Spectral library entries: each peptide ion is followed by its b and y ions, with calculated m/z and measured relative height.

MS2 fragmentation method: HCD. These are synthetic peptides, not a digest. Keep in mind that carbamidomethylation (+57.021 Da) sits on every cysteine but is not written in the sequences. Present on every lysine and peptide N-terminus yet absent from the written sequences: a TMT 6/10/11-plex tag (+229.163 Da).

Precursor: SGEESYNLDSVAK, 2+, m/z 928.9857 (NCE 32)
<peak mz="317.202" i="17"/> b1
<peak mz="374.224" i="6"/> b2
<peak mz="376.276" i="58"/> y1
<peak mz="447.313" i="55"/> y2
<peak mz="503.266" i="30"/> b3
<peak mz="546.381" i="13"/> y3
<peak mz="632.309" i="34"/> b4
<peak mz="633.413" i="100"/> y4
<peak mz="719.341" i="24"/> b5
<peak mz="748.440" i="26"/> y5
<peak mz="861.524" i="15"/> y6
<peak mz="882.404" i="20"/> b6
<peak mz="975.567" i="19"/> y7
<peak mz="996.447" i="29"/> b7
<peak mz="1109.531" i="14"/> b8
<peak mz="1138.631" i="10"/> y8
<peak mz="1224.558" i="63"/> b9
<peak mz="1311.590" i="15"/> b10
<peak mz="1354.705" i="10"/> y10
<peak mz="1410.659" i="14"/> b11
<peak mz="1481.696" i="14"/> b12
<peak mz="1483.748" i="3"/> y11
<peak mz="1540.769" i="6"/> y12

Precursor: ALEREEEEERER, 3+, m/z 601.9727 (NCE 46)
<peak mz="175.119" i="100"/> y1
<peak mz="230.635" i="5"/> y3^2
<peak mz="295.156" i="6"/> y4^2
<peak mz="301.207" i="49"/> b1
<peak mz="304.162" i="27"/> y2
<peak mz="350.221" i="14"/> b4^2
<peak mz="359.678" i="4"/> y5^2
<peak mz="414.291" i="47"/> b2
<peak mz="414.742" i="5"/> b5^2
<peak mz="424.199" i="3"/> y6^2
<peak mz="460.263" i="4"/> y3
<peak mz="479.264" i="11"/> b6^2
<peak mz="488.720" i="3"/> y7^2
<peak mz="543.334" i="39"/> b3
<peak mz="543.785" i="14"/> b7^2
<peak mz="553.241" i="4"/> y8^2
<peak mz="589.305" i="3"/> y4
<peak mz="608.306" i="14"/> b8^2
<peak mz="672.828" i="13"/> b9^2
<peak mz="718.348" i="2"/> y5
<peak mz="750.878" i="1"/> b10^2
<peak mz="847.390" i="2"/> y6
<peak mz="957.520" i="2"/> b6
<peak mz="976.433" i="2"/> y7
<peak mz="1086.563" i="2"/> b7
<peak mz="1105.476" i="2"/> y8
<peak mz="1215.605" i="2"/> b8
<peak mz="1344.648" i="2"/> b9

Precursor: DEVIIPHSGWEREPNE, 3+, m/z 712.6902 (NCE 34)
<peak mz="148.060" i="2"/> y1
<peak mz="262.103" i="3"/> y2
<peak mz="345.197" i="11"/> b1
<peak mz="359.156" i="9"/> y3
<peak mz="474.240" i="29"/> b2
<peak mz="517.298" i="4"/> b7^2
<peak mz="560.814" i="2"/> b8^2
<peak mz="573.308" i="83"/> b3
<peak mz="620.771" i="8"/> y10^2
<peak mz="644.300" i="7"/> y5
<peak mz="669.297" i="8"/> y11^2
<peak mz="686.392" i="100"/> b4
<peak mz="773.342" i="3"/> y6
<peak mz="799.476" i="42"/> b5
<peak mz="959.422" i="3"/> y7
<peak mz="1016.443" i="12"/> y8
<peak mz="1103.475" i="28"/> y9
<peak mz="1240.534" i="7"/> y10
<peak mz="1337.587" i="11"/> y11

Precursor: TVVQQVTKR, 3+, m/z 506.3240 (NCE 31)
<peak mz="175.119" i="62"/> y1
<peak mz="317.216" i="3"/> y3^2
<peak mz="331.218" i="21"/> b1
<peak mz="366.750" i="7"/> y4^2
<peak mz="430.286" i="69"/> b2
<peak mz="430.779" i="7"/> y5^2
<peak mz="494.809" i="17"/> y6^2
<peak mz="529.355" i="100"/> b3
<peak mz="544.343" i="34"/> y7^2
<peak mz="593.877" i="52"/> y8^2
<peak mz="633.424" i="14"/> y3
<peak mz="657.413" i="76"/> b4
<peak mz="671.927" i="93"/> b8^2
<peak mz="732.493" i="14"/> y4
<peak mz="785.472" i="48"/> b5
<peak mz="860.552" i="10"/> y5
<peak mz="884.540" i="10"/> b6
<peak mz="988.610" i="14"/> y6
<peak mz="1087.678" i="7"/> y7
<peak mz="1186.747" i="7"/> y8

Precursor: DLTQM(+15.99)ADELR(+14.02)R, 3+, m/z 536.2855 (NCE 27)
<peak mz="175.119" i="26"/> y1
<peak mz="229.664" i="31"/> y3^2
<peak mz="294.185" i="100"/> y4^2
<peak mz="345.197" i="7"/> b1
<peak mz="351.698" i="3"/> y5^2
<peak mz="387.217" i="2"/> y6^2
<peak mz="458.281" i="3"/> b2
<peak mz="460.735" i="3"/> y7^2
<peak mz="559.329" i="6"/> b3
<peak mz="575.288" i="2"/> y9^2
<peak mz="587.362" i="1"/> y4
<peak mz="631.830" i="5"/> y10^2
<peak mz="687.387" i="6"/> b4
<peak mz="702.389" i="2"/> y5
<peak mz="716.869" i="10"/> b10^2
<peak mz="773.426" i="1"/> y6
<peak mz="1020.487" i="9"/> b7

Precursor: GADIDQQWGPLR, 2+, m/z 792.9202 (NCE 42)
<peak mz="175.119" i="54"/> y1
<peak mz="287.192" i="25"/> b1
<peak mz="288.203" i="3"/> y2
<peak mz="358.229" i="17"/> b2
<peak mz="385.256" i="11"/> y3
<peak mz="442.277" i="22"/> y4
<peak mz="473.256" i="100"/> b3
<peak mz="586.340" i="20"/> b4
<peak mz="628.357" i="11"/> y5
<peak mz="701.367" i="62"/> b5
<peak mz="756.415" i="4"/> y6
<peak mz="829.425" i="19"/> b6
<peak mz="884.474" i="47"/> y7
<peak mz="957.484" i="16"/> b7
<peak mz="999.501" i="4"/> y8
<peak mz="1112.585" i="15"/> y9
<peak mz="1143.563" i="1"/> b8
<peak mz="1200.585" i="3"/> b9
<peak mz="1227.612" i="2"/> y10
<peak mz="1298.649" i="2"/> y11

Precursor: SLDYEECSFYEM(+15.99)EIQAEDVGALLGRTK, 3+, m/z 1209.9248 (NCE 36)
<peak mz="317.202" i="25"/> b1
<peak mz="345.727" i="8"/> y4^2
<peak mz="376.276" i="41"/> y1
<peak mz="430.286" i="20"/> b2
<peak mz="458.811" i="6"/> y6^2
<peak mz="477.323" i="14"/> y2
<peak mz="494.329" i="6"/> y7^2
<peak mz="522.840" i="20"/> y8^2
<peak mz="545.313" i="100"/> b3
<peak mz="572.374" i="86"/> y9^2
<peak mz="629.888" i="22"/> y10^2
<peak mz="633.424" i="6"/> y3
<peak mz="690.446" i="20"/> y4
<peak mz="694.409" i="8"/> y11^2
<peak mz="708.377" i="31"/> b4
<peak mz="729.927" i="16"/> y12^2
<peak mz="793.957" i="18"/> y13^2
<peak mz="803.530" i="16"/> y5
<peak mz="837.419" i="49"/> b5
<peak mz="850.499" i="16"/> y14^2
<peak mz="915.020" i="6"/> y15^2
<peak mz="916.614" i="10"/> y6
<peak mz="966.462" i="55"/> b6
<peak mz="987.651" i="16"/> y7
<peak mz="1044.673" i="55"/> y8
<peak mz="1126.492" i="25"/> b7
<peak mz="1134.591" i="6"/> y18^2
<peak mz="1143.741" i="43"/> y9
<peak mz="1213.524" i="37"/> b8
<peak mz="1258.768" i="33"/> y10
<peak mz="1360.593" i="45"/> b9
<peak mz="1387.811" i="24"/> y11
<peak mz="1458.848" i="33"/> y12
<peak mz="1523.656" i="16"/> b10
<peak mz="1586.906" i="22"/> y13
<peak mz="1652.699" i="10"/> b11

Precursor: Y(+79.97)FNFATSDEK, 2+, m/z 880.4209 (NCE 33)
<peak mz="376.276" i="48"/> y1
<peak mz="473.200" i="45"/> b1
<peak mz="505.318" i="100"/> y2
<peak mz="620.268" i="11"/> b2
<peak mz="620.345" i="9"/> y3
<peak mz="707.377" i="21"/> y4
<peak mz="734.311" i="25"/> b3
<peak mz="808.425" i="27"/> y5
<peak mz="879.462" i="25"/> y6
<peak mz="881.380" i="22"/> b4
<peak mz="952.417" i="17"/> b5
<peak mz="1026.531" i="11"/> y7
<peak mz="1053.464" i="3"/> b6
<peak mz="1140.573" i="10"/> y8
<peak mz="1255.523" i="25"/> b8
<peak mz="1287.642" i="12"/> y9
<peak mz="1384.566" i="6"/> b9

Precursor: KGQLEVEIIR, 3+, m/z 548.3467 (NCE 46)
<peak mz="175.119" i="93"/> y1
<peak mz="288.203" i="11"/> y2
<peak mz="294.218" i="27"/> b1^2
<peak mz="322.728" i="4"/> b2^2
<peak mz="386.758" i="27"/> b3^2
<peak mz="401.287" i="28"/> y3
<peak mz="443.300" i="21"/> b4^2
<peak mz="507.821" i="100"/> b5^2
<peak mz="530.330" i="8"/> y4
<peak mz="557.355" i="25"/> b6^2
<peak mz="587.428" i="11"/> b1
<peak mz="621.877" i="25"/> b7^2
<peak mz="629.398" i="15"/> y5
<peak mz="644.450" i="3"/> b2
<peak mz="678.419" i="1"/> b8^2
<peak mz="734.961" i="2"/> b9^2
<peak mz="758.441" i="7"/> y6
<peak mz="772.508" i="3"/> b3
<peak mz="871.525" i="5"/> y7
<peak mz="885.592" i="2"/> b4
<peak mz="999.583" i="1"/> y8
<peak mz="1014.635" i="7"/> b5
<peak mz="1056.605" i="10"/> y9
<peak mz="1113.703" i="2"/> b6
<peak mz="1242.746" i="2"/> b7

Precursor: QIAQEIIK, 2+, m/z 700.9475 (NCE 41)
<peak mz="358.229" i="100"/> b1
<peak mz="376.276" i="57"/> y1
<peak mz="471.313" i="41"/> b2
<peak mz="489.360" i="35"/> y2
<peak mz="542.350" i="32"/> b3
<peak mz="602.444" i="26"/> y3
<peak mz="670.409" i="27"/> b4
<peak mz="731.486" i="16"/> y4
<peak mz="799.451" i="58"/> b5
<peak mz="859.545" i="13"/> y5
<peak mz="912.535" i="28"/> b6
<peak mz="930.582" i="21"/> y6
<peak mz="1025.619" i="12"/> b7
<peak mz="1043.666" i="15"/> y7

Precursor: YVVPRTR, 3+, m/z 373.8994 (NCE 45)
<peak mz="175.119" i="38"/> y1
<peak mz="265.164" i="7"/> y4^2
<peak mz="276.167" i="14"/> y2
<peak mz="314.698" i="3"/> y5^2
<peak mz="364.232" i="4"/> y6^2
<peak mz="393.234" i="100"/> b1
<peak mz="492.302" i="19"/> b2
<peak mz="529.320" i="7"/> y4
<peak mz="591.370" i="2"/> b3
<peak mz="628.389" i="2"/> y5

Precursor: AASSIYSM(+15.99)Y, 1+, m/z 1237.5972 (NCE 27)
<peak mz="301.207" i="12"/> b1
<peak mz="329.117" i="2"/> y2
<peak mz="372.244" i="18"/> b2
<peak mz="416.149" i="4"/> y3
<peak mz="459.276" i="17"/> b3
<peak mz="546.308" i="43"/> b4
<peak mz="579.212" i="2"/> y4
<peak mz="659.393" i="95"/> b5
<peak mz="692.296" i="1"/> y5
<peak mz="822.456" i="100"/> b6
<peak mz="866.360" i="1"/> y7
<peak mz="909.488" i="68"/> b7
<peak mz="937.397" i="2"/> y8
<peak mz="1056.523" i="26"/> b8

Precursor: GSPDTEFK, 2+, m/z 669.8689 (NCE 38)
<peak mz="287.192" i="50"/> b1
<peak mz="374.224" i="100"/> b2
<peak mz="376.276" i="64"/> y1
<peak mz="471.276" i="1"/> b3
<peak mz="483.261" i="3"/> y6^2
<peak mz="523.344" i="60"/> y2
<peak mz="526.777" i="1"/> y7^2
<peak mz="586.303" i="94"/> b4
<peak mz="652.387" i="19"/> y3
<peak mz="687.351" i="12"/> b5
<peak mz="753.434" i="58"/> y4
<peak mz="816.394" i="32"/> b6
<peak mz="868.461" i="8"/> y5
<peak mz="963.462" i="12"/> b7
<peak mz="965.514" i="41"/> y6
<peak mz="1052.546" i="9"/> y7